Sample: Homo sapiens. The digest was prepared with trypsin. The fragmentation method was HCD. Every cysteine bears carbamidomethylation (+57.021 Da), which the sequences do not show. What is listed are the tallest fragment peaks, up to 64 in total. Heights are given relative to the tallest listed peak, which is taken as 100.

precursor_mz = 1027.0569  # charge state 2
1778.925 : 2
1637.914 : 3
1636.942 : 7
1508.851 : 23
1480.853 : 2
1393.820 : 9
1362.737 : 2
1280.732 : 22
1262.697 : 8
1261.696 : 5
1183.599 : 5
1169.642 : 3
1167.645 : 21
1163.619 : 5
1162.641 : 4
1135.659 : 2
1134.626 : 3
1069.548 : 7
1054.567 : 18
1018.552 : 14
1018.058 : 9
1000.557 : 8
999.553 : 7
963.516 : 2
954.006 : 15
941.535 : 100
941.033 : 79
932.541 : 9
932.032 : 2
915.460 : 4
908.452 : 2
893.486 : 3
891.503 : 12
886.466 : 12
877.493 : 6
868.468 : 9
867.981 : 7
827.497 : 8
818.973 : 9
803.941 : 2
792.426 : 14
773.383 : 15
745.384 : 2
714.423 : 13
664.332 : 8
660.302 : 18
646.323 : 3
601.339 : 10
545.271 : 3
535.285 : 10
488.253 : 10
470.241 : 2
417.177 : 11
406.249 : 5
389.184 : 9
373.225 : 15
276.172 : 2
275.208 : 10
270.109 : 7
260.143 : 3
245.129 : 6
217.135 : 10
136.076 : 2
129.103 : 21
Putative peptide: GDPFKDIILYVKEEMKK, very high
PTMs: none
Molecular formula: C95H153N21O27S
Calculated monoisotopic mass: 2052.0965 Da
Mass error: +1.3 ppm
Intensity explained: 88%
Measured neutral mass: 2052.099 Da
Stretches of unproven order: G1-D2
Annotation:
941.54: y15 2+ 13C
941.03: y15 2+
1508.85: y12
1280.73: y10
129.10: y1-H2O
1167.65: y9
1054.57: y8
660.30: b6
954.01: b16 2+
373.23: internal PFK
773.38: b7
1018.55: p-NH3 2+
792.43: y6
714.42: internal PFKDII
886.47: b8
891.50: y7
417.18: b4
535.29: y4
488.25: internal DPFK
217.14: internal PF-CO
601.34: internal PFKDI
275.21: y2
1018.06: p-H2O 2+
1393.82: y11
818.97: y13 2+
389.18: a4
868.47: b8-H2O
664.33: y5
1000.56: b9 13C
1262.70: b11 13C
999.55: b9
1636.94: y13
270.11: b3
245.13: internal PF
406.25: y3
1261.70: b11
646.32: y5-H2O
260.14: internal MK
545.27: b5
932.03: y15-H2O 2+
136.08: immonium Y
276.17: internal FK
1778.93: b15